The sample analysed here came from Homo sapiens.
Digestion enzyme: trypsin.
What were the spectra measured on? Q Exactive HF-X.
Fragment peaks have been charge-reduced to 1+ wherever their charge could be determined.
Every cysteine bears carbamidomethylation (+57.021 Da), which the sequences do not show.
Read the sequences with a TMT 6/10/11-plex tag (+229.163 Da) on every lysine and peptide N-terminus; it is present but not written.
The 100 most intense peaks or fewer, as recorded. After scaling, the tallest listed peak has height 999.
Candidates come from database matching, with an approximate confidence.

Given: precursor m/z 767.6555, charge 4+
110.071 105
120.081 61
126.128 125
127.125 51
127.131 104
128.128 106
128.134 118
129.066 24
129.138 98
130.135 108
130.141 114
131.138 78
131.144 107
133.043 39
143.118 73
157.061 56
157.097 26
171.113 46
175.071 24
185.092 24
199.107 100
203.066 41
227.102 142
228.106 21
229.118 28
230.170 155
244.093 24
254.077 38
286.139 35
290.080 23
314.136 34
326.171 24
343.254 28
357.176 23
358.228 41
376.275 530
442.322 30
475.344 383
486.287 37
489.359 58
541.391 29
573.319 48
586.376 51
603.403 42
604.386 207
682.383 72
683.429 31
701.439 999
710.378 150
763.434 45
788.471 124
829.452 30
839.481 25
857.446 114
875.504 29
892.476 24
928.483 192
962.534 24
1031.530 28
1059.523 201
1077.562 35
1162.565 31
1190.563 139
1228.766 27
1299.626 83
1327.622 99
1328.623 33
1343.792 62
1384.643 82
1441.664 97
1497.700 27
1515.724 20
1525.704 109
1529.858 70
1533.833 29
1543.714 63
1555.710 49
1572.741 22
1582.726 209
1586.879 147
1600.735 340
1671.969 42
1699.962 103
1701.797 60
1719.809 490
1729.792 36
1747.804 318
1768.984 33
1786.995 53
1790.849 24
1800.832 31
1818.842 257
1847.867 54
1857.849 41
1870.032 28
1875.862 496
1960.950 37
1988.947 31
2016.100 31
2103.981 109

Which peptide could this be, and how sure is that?
LVVSGADKDGEGLSTQCECNIK, probability 0.99

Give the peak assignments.
y1: 376.275
y2: 489.359
y3: 603.403
y4: 763.434
y5: 892.476
b1: 343.254
b2: 442.322
b3: 541.391
b8: 1228.766
b9: 1343.792
b11: 1529.858
b12: 1586.879
b13: 1699.962
b14: 1786.995
b16: 2016.100
y3-NH3: 586.376
b14-H2O: 1768.984
b15-H2O: 1870.032
a13: 1671.969
immonium C(cam): 133.043
cleaved tag: 230.170
reporter: 126.128
reporter: 127.125
reporter: 127.131
reporter: 128.128
reporter: 128.134
reporter: 129.138
reporter: 130.135
reporter: 130.141
reporter: 131.138
reporter: 131.144

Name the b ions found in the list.
b1, b2, b3, b8, b9, b11, b12, b13, b14 and b16.

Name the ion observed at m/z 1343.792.
m/z 1343.792 represents b9, namely the first 9 residues (LVVSGADKD), charge 1+.